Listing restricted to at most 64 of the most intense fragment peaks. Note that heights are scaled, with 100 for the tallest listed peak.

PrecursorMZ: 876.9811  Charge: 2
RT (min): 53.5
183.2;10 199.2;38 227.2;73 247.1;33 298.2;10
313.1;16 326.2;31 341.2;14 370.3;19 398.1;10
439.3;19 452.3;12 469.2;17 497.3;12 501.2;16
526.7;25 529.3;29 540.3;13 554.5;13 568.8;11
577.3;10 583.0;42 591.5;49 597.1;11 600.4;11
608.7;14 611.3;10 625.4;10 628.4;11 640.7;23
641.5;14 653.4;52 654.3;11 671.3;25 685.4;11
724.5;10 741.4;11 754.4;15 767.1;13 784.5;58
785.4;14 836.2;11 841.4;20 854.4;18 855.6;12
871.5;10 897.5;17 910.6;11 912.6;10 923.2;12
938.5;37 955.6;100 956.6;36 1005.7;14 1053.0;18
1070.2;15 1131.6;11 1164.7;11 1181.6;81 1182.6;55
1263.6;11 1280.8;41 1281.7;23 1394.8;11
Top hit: VGLAQALMGNPEVLILD (prob. 0.99)
Mods: none | Chemical formula: C78H133N19O24S | Precursor mass error: -0.9 ppm | Matched intensity: 48% | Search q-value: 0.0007 | From protein: ABC transporter related (Ccel_0295, B8I5A2) | Residues: 141-157 | Protein's organism: Ruminiclostridium cellulolyticum | Precursor neutral mass: 1751.948 Da | Cleavage: one end was not made by the enzyme
Peak identities: b10 955.6 | b12 1181.6 | b8 784.5 | b12 isotope 1182.6 | b7 653.4 | b13 1280.8 | b10-NH3 938.5 | b10 isotope 956.6 | y2 247.1 | b13 isotope 1281.7 | b9 841.4 | b5 469.2 | b4 341.2 | b8 isotope 785.4 | y5-H2O 554.5 | b6 540.3 | b5-NH3 452.3 | b12-NH3 1164.7 | b7 isotope 654.3 | b13-NH3 1263.6 | y13-H2O 1394.8 | y8 912.6 | a7 625.4

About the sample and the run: Sample conditions: organism: Ruminiclostridium cellulolyticum + Desulfovibrio vulgaris + Methanospirillum hungatei + Methanosaeta concilii; strain: H10 + Hildenborough + JF-1 + GP6; material: cells (quad-culture cell pellet); medium: modified VM medium with 10 g/L cellulose. Proteins were digested with trypsin. MS/MS on LTQ Orbitrap Elite, fragmentation by HCD. Low-resolution MS/MS; allow 0.5 m/z on fragment masses.